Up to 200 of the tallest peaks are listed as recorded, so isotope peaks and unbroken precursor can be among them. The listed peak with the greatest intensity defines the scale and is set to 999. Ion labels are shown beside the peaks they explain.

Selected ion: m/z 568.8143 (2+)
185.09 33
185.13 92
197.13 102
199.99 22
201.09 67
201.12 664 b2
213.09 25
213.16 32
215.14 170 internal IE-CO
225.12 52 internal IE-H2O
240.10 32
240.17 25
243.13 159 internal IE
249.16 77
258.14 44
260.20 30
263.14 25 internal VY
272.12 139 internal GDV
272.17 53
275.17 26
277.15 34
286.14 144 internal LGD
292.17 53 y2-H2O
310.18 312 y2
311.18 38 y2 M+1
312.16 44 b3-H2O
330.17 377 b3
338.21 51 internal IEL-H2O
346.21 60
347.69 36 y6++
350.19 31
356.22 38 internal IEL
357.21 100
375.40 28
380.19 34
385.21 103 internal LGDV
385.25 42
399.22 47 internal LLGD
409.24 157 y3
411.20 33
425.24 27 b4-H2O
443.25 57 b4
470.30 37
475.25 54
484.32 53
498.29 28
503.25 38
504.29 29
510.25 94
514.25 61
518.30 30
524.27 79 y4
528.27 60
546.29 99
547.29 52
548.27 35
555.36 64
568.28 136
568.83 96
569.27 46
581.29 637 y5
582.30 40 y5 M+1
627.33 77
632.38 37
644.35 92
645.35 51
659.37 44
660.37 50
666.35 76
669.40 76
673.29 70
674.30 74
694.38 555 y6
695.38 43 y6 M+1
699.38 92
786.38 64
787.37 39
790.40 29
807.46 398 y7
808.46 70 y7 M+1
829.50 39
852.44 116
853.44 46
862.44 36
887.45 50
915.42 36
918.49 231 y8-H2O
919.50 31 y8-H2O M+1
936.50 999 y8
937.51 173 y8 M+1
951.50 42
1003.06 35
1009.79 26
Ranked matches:
* SIELLGDVYK (confidence 99%)
Formula: C52H85N11O17 | Theoretical neutral mass: 1135.6125 Da | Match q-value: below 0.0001

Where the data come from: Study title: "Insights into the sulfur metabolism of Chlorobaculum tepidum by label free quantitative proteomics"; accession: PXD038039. Sample organism: Chlorobaculum tepidum TLS. Sample conditions: material: whole cell lysate; time: 40 hours post incubation. The digestion used trypsin. Fragmentation | HCD.